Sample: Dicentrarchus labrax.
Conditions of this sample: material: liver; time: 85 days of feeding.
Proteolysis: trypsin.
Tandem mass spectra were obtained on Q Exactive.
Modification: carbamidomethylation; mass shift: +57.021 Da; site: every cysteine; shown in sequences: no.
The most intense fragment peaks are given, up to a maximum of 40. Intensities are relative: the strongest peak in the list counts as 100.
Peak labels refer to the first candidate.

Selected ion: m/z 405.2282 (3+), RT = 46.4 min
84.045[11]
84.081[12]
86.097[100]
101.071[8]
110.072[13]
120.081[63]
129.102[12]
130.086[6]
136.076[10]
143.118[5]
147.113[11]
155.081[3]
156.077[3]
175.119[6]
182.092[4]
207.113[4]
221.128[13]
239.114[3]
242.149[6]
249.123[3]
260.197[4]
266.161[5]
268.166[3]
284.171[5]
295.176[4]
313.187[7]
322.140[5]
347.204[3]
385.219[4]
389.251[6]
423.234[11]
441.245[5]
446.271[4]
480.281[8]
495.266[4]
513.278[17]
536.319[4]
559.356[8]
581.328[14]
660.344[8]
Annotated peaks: y1 +K 147.11; y2 +H 284.17; y3 +T 385.22; y5 +GA 513.28; y6 +F 660.34; b3 +QAI 313.19; b4 +Q 441.25; y1-H2O 129.10; y1-NH3 130.09; y2-H2O 266.16; y5-H2O 495.27; b2-H2O 182.09; b3-H2O 295.18; b4-H2O 423.23; b5-H2O 536.32; a1 101.07; internal TH 239.11; internal IQ 242.15; Imm-Q-NH3 84.05; Imm-K-NH3 84.08; Imm-L/I 86.10; Imm-H 110.07; Imm-F 120.08
Proposed sequence: QAIQLFGATHK
Posterior probability: 0.99
Formula: C55H88N16O15; Theoretical neutral mass: 1212.6615 Da; Error: +1.0 ppm; Cleavages seen: 7 of 10; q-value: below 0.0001; Species: Dicentrarchus labrax; Measured neutral mass: 1212.663 Da; Order not shown by the fragments: Q1-I3, G7-A8